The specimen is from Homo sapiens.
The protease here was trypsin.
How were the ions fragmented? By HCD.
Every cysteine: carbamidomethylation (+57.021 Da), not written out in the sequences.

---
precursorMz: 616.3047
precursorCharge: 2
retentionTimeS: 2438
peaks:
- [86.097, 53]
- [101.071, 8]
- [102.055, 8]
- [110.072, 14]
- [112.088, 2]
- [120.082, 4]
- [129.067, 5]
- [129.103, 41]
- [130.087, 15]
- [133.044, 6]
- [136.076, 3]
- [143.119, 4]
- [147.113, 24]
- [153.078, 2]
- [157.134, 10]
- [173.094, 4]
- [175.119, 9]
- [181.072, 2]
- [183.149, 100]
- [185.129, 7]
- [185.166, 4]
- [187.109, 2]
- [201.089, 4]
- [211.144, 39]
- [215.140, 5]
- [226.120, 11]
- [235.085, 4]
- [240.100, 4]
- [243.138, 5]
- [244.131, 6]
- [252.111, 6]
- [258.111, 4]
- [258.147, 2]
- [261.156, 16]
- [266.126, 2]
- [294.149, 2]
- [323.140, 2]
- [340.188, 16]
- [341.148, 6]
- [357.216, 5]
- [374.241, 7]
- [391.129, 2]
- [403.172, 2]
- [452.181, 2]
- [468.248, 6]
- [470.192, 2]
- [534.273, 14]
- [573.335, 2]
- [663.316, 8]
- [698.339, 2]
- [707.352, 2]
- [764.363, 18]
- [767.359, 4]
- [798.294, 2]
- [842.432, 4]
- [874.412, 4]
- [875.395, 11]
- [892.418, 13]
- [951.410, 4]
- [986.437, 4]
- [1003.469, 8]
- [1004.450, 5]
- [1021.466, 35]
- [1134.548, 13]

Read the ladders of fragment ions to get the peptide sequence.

The precursor sits at m/z 616.3047 with charge 2+, so the neutral mass is 1230.595 Da.

The y series is read from the C-terminus and starts from water plus a proton (19.018):
y1 147.113: +128.095 = K
y2 261.156: +114.043 = N
y3 374.241: +113.085 = L/I
y4 534.273: +160.032 = C(+57.02)
y5 663.316: +129.043 = E
y6 764.363: +101.047 = T
y7 892.418: +128.055 = Q
y8 1021.466: +129.048 = E
y9 1134.548: +113.082 = L/I
Delta (MH+ - last y): 97.05 = P

In the b series, reading runs from the N-terminus and begins at a proton (1.007):
b2 211.144: +210.137 = tentatively L/I + P, order unknown
b3 340.188: +129.044 = E
b4 468.248: +128.060 = Q
b6 698.339: +230.091 = tentatively E + T, or M + V, order unknown

The matched peptide is PLEQTECLNK, calculated mass 1230.591 Da. Note that the steps do not separate L from I.

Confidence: high
Explained peaks: 86.097 immonium L/I; 101.071 immonium Q; 102.055 immonium E; 129.103 y1-H2O; 130.087 y1-NH3; 133.044 immonium C(cam); 147.113 y1; 183.149 a2; 211.144 b2; 240.100 internal EQ-H2O; 244.131 y2-NH3; 258.111 internal EQ; 261.156 y2; 340.188 b3; 357.216 y3-NH3; 374.241 y3; 391.129 internal TEC; 468.248 b4; 534.273 y4; 663.316 y5; 698.339 b6; 764.363 y6; 874.412 y7-H2O; 875.395 y7-NH3; 892.418 y7; 1021.466 y8; 1134.548 y9